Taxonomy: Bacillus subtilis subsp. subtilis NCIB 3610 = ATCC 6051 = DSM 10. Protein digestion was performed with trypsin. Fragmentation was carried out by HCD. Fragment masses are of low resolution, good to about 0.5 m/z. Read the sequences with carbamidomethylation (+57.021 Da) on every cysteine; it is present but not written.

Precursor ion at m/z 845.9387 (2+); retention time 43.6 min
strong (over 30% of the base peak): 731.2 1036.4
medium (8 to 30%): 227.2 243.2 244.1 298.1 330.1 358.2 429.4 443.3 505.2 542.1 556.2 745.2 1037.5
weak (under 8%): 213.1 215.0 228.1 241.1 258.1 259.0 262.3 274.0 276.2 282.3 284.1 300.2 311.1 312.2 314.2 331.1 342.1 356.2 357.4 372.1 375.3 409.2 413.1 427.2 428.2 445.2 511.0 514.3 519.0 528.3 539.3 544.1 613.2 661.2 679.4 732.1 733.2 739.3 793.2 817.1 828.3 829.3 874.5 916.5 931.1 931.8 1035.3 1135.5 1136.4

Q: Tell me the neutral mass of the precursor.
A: Evaluating 2 × (m/z − 1.00728) gives 1689.863 Da.

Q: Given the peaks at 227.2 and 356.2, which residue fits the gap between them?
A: Delta = 129.0; match: glutamate (E) (residue mass 129.0).

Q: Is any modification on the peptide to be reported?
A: No, none to report.

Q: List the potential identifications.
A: ILEEAVPAEFYANPK
ID confidence: near certain, 99%

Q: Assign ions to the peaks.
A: 244.1 y2, 358.2 y3, 739.3 y6, 1036.4 y9, 1135.5 y10, 227.2 b2, 356.2 b3, 556.2 b5, 528.3 a5, 1037.5 y9 M+1, 1136.4 y10 M+1

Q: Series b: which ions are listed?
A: b2, b3 and b5.

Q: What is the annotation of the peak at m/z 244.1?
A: Peak at m/z 244.1, assigned y2: the last 2 residues (PK), charge 1+.

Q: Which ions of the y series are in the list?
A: y2, y3, y6, y9 and y10.